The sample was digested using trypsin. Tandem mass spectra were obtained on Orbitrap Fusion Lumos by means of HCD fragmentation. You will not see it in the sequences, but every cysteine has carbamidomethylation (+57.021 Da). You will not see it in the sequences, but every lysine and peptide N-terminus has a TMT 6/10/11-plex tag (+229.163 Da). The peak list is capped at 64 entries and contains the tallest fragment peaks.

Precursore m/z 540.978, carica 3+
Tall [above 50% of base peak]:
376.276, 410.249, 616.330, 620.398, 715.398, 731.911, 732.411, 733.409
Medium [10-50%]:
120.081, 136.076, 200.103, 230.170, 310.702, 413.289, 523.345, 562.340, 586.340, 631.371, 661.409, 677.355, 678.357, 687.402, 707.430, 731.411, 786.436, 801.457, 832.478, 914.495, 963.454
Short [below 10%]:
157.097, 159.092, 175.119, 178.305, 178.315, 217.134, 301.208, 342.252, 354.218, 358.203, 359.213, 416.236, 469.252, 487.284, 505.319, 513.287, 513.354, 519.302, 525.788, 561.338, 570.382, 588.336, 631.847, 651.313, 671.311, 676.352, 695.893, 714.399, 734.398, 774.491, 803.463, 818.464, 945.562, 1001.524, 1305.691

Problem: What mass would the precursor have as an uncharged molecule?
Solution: 1619.912 Da, calculated as (m/z − 1.00728) × 3.

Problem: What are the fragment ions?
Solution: immonium F (120.08), immonium W (159.09), int AQ (200.10), tag ion (230.17), b1 (301.21), y3^2 (310.70), y4^2 (354.22), y1 (376.28), b2 (487.28), y2 (523.35), a3 (588.34), b3 (616.33), y3 (620.40), a4 (687.40), y4 (707.43), b4 (715.40), b5 (786.44), y5-17 (818.46), b6 (914.50), b7 (1001.52)

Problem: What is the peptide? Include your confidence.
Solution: AWEVAQSPFK
Conf.: 99%